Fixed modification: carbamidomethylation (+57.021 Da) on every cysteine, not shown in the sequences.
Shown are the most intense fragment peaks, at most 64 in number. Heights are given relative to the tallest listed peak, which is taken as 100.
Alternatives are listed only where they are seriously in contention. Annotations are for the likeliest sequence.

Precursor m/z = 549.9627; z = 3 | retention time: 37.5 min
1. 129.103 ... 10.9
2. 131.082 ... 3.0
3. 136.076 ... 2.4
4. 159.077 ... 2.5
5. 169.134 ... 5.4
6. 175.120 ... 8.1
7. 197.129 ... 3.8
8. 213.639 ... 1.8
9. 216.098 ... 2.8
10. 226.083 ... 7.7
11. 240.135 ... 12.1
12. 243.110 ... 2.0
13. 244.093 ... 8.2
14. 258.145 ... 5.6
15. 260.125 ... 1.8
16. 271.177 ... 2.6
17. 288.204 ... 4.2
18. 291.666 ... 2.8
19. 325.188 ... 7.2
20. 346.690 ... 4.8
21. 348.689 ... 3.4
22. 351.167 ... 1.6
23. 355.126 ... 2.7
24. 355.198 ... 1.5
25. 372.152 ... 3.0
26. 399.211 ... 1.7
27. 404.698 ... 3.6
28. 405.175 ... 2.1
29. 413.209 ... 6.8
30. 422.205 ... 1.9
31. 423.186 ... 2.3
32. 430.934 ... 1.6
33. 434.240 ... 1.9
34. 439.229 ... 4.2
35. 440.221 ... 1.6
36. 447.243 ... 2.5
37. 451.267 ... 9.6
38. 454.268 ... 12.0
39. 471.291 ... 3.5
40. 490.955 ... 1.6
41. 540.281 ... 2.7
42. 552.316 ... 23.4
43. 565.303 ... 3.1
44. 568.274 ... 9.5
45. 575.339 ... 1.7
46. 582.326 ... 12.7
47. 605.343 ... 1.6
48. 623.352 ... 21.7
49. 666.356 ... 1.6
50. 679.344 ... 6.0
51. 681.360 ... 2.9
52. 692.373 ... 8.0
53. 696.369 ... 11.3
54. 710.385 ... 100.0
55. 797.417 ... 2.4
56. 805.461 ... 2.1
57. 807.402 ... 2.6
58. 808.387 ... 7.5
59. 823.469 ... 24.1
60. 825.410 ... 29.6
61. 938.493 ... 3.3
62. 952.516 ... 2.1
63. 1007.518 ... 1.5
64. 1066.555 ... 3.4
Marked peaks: 710.385 y(6); 825.410 b(7); 823.469 y(7); 552.316 y(4); 623.352 y(5); 582.326 b(5); 240.135 b(2)-H2O; 454.268 b(4); 696.369 b(6); 451.267 y(3); 568.274 PVQNE internal; 244.093 NE internal; 175.120 y(1); 692.373 y(6)-H2O; 226.083 NE-H2O internal; 808.387 b(7)-NH3; 325.188 PVQ internal; 413.209 b(7)^2+; 679.344 b(6)-NH3; 258.145 b(2); 169.134 PV-CO internal; 346.690 y(6)-H2O^2+; 288.204 y(2); 439.229 PVQN internal; 197.129 PV internal; 404.698 b(7)-NH3^2+; 1066.555 y(9); 348.689 b(6)^2+; 938.493 b(8); 565.303 b(5)-NH3; 131.082 SA-CO internal; 372.152 QNE internal; 681.360 PVQNEI internal; 291.666 b(5)^2+; 216.098 NE-CO internal; 271.177 y(2)-NH3; 807.402 b(7)-H2O; 159.077 SA internal; 797.417 a(7); 136.076 imm(Y); 423.186 SATY internal; 805.461 y(7)-H2O; 952.516 y(8); 243.110 QN internal; 434.240 y(3)-NH3; 260.125 SAT internal; 605.343 y(5)-H2O; 355.198 b(3); 1007.518 b(9)-H2O
Match: KEPVQNEISATYIR
Reliability: 0.99
PTMs: none
Monoisotopic mass: 1646.8628 Da
Matched intensity: 91%
Species: Homo sapiens
Order taken from the database: K1-E2

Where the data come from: organism=Homo sapiens. The data were collected using HCD fragmentation.